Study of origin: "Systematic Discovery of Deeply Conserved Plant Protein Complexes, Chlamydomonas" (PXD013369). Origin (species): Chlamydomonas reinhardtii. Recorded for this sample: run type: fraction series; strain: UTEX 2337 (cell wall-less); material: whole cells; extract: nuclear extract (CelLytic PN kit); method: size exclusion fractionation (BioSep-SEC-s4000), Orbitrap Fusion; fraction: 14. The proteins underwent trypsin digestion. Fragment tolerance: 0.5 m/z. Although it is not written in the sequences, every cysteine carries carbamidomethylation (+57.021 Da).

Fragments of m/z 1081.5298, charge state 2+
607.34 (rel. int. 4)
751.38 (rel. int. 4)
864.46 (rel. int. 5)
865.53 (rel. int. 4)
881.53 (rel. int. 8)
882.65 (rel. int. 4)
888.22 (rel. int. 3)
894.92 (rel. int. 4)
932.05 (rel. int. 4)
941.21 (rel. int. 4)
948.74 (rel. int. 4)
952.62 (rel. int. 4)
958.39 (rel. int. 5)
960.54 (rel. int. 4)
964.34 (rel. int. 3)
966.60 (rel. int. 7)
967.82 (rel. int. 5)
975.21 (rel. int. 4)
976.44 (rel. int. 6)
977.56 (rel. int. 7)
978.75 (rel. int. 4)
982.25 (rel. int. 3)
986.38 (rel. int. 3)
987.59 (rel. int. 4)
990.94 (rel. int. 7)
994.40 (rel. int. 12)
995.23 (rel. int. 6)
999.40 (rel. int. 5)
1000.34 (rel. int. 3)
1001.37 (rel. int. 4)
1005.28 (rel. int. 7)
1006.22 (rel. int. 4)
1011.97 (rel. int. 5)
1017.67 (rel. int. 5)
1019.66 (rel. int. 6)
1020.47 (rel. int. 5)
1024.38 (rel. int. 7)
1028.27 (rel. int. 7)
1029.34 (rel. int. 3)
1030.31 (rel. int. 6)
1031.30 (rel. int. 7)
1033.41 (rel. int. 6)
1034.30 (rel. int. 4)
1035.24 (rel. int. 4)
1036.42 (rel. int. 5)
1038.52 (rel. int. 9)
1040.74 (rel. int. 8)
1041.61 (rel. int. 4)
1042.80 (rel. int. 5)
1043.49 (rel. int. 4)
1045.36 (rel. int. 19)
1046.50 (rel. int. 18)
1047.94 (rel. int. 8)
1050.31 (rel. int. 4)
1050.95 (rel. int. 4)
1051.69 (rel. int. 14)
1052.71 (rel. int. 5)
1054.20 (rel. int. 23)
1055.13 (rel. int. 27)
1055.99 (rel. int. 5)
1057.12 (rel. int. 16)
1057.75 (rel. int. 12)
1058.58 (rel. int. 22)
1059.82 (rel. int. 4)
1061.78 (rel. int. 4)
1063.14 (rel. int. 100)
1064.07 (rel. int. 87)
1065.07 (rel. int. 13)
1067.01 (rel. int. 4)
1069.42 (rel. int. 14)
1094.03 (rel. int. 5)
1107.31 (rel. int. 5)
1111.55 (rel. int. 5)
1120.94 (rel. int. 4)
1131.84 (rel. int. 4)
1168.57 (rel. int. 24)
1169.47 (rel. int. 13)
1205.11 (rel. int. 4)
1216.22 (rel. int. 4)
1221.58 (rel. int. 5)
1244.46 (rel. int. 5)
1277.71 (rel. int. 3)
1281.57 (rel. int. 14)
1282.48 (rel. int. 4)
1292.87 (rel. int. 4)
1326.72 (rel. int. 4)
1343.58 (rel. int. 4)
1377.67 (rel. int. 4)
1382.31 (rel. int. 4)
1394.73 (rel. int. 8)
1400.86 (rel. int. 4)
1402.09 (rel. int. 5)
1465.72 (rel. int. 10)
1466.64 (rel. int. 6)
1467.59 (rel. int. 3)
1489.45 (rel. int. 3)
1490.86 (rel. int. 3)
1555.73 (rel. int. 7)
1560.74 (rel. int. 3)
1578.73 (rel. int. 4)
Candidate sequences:
- NLQDIIAILGM[+15.9949]DELSEEDK (near certain)
Mods: oxidation on M11 | Monoisotopic mass: 2161.0460 Da | Precursor error: -0.5 ppm | Explained intensity: 21% | Cleavages seen: 8 of 18 | Protein: ATP synthase subunit beta, mitochondrial (ATP2, P38482) | Precursor neutral mass: 2161.045 Da
Annotation:
m/z 607.34: y5
m/z 751.38: b7-NH3
m/z 864.46: b8-NH3
m/z 881.53: b8
m/z 882.65: b8 isotope
m/z 964.34: y8
m/z 977.56: b9-NH3
m/z 978.75: b9-NH3 isotope
m/z 994.40: b9
m/z 995.23: b9 isotope
m/z 1051.69: b10
m/z 1052.71: b10 isotope
m/z 1111.55: y9
m/z 1168.57: y10
m/z 1169.47: y10 isotope
m/z 1281.57: y11
m/z 1282.48: y11 isotope
m/z 1377.67: y12-NH3
m/z 1394.73: y12
m/z 1465.72: y13
m/z 1466.64: y13 isotope
m/z 1555.73: b14
m/z 1560.74: y14-H2O
m/z 1578.73: y14